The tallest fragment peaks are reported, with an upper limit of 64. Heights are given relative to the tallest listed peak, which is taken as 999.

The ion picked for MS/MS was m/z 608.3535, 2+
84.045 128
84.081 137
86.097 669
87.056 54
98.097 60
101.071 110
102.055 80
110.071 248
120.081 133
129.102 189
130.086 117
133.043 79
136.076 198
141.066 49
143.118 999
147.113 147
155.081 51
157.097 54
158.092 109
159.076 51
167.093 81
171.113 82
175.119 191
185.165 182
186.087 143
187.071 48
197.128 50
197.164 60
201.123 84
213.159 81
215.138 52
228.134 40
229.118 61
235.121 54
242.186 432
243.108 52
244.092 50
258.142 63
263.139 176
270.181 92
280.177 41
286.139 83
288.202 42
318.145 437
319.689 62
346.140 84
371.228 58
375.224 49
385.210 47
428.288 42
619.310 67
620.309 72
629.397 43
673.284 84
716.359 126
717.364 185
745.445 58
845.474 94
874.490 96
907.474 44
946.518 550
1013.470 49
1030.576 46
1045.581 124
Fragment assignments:
143.118 → a1
86.097 → immonium L/I
946.518 → y8
242.186 → a2
175.119 → y1
185.165 → int. VI-CO
84.045 → immonium E-H2O
1045.581 → y9
158.092 → y1-NH3
845.474 → y7
270.181 → b2
201.123 → int. VT
171.113 → b1
213.159 → int. VI
102.055 → immonium E
229.118 → int. EV
371.228 → b3
629.397 → y5
288.202 → y2
Sequence: [+57.0215]-IVTSEEVIIR
Confidence: fairly high, 85%
Close rivals: none
Mods: carbamidomethylation on the N-terminus | Precursor mass error: +4.4 ppm | Intensity explained: 49% | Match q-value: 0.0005 | Residues whose order the peaks leave open: S4-E5, E6-I8

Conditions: This one is from Mus musculus. Recorded for this sample: genotype: wild type. The protein sample was treated with trypsin for digestion. For these measurements the instrument was Q Exactive Plus and fragmentation was done by HCD.